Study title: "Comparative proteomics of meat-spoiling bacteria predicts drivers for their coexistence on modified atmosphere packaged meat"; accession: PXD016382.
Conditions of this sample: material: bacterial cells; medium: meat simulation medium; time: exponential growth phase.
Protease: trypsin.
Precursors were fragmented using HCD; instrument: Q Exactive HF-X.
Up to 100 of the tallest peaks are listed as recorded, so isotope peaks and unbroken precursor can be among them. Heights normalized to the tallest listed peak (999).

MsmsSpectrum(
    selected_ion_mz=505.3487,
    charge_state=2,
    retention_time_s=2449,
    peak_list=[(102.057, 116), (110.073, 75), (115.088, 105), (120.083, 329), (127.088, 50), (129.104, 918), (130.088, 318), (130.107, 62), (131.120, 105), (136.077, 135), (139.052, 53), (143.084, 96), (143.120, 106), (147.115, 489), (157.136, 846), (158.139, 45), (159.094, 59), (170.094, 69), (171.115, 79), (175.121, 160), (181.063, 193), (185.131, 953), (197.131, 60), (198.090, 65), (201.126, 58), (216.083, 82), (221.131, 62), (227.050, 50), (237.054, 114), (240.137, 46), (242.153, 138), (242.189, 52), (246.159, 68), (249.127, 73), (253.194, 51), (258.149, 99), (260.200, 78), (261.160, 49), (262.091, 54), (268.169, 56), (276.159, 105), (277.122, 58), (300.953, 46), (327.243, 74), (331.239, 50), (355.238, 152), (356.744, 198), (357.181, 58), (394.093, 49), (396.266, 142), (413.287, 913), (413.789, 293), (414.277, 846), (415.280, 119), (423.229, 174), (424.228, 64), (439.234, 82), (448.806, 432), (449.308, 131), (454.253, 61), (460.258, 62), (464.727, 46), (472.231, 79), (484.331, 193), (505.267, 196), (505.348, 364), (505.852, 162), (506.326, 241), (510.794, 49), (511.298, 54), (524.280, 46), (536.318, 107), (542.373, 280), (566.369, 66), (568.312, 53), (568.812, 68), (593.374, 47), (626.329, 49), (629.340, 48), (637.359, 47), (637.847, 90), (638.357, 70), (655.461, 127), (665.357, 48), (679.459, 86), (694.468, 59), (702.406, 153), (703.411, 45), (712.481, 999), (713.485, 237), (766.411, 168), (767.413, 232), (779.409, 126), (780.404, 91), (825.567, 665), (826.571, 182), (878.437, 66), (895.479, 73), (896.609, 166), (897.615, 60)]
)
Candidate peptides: {"LALGIKPGLK": "99%"}
Elemental formula: C48H88N12O11
Mass error: +13.2 ppm
Explained intensity: 64%
Cleavages seen: 8 of 9
Order not fixed by the main ion series: P7-G8
Annotated peaks:
| m/z | ion |
|---|---|
| 147.115 | y1 |
| 260.200 | y2 |
| 414.277 | y4 |
| 542.373 | y5 |
| 655.461 | y6 |
| 712.481 | y7 |
| 356.744 | y7^2+ |
| 825.567 | y8 |
| 413.287 | y8^2+ |
| 896.609 | y9 |
| 448.806 | y9^2+ |
| 185.131 | b2 |
| 355.238 | b4 |
| 129.104 | y1-H2O |
| 130.088 | y1-NH3 |
| 242.189 | y2-H2O |
| 396.266 | y4-H2O |
| 157.136 | a2 |
| 327.243 | a4 |
| 505.348 | precursor^2+ |
| 143.120 | int LG-CO |
| 171.115 | int LG |
| 242.153 | int ALG |
| 268.169 | int PGL |
| 130.107 | y1-H2O isotope |
| 158.139 | a2 isotope |
| 413.789 | y8^2+ isotope |
| 415.280 | y4 isotope |
| 449.308 | y9^2+ isotope |
| 505.852 | precursor^2+ isotope |
| 713.485 | y7 isotope |
| 826.571 | y8 isotope |
| 897.615 | y9 isotope |
Likely also present: NM[+15.9949]DDLKNELFEK, 3+, precursor 504.58. Ions: b2 262.091, y2 276.159, y3 423.229, y4 536.318, y5 665.357, y6 779.409